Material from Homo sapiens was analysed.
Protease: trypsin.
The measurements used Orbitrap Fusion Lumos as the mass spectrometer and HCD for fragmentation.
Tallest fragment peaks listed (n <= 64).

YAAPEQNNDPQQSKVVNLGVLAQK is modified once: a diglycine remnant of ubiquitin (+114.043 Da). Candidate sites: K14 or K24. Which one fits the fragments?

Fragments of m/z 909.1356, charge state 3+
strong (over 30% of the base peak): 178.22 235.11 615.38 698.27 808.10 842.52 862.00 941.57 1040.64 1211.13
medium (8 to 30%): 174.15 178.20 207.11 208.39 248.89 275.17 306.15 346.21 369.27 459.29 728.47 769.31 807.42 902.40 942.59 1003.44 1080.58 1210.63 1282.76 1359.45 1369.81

Compatible with y6 at 615.38, y9 at 941.57 and y10 at 1040.64: K14. Not compatible: K24. site: K14 | peptide: YAAPEQNNDPQQSK(gg)VVNLGVLAQK.

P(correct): 99%
Ions assigned:
235.11: b2
941.57: y9
698.27: int. PEQNND
862.00: y15(2+)
842.52: y8
615.38: y6
1040.64: y10
807.42: y21(3+)
306.15: b3
1369.81: y12
1210.63: y21(2+)
207.11: a2
459.29: y4
346.21: y3
728.47: y7
275.17: y2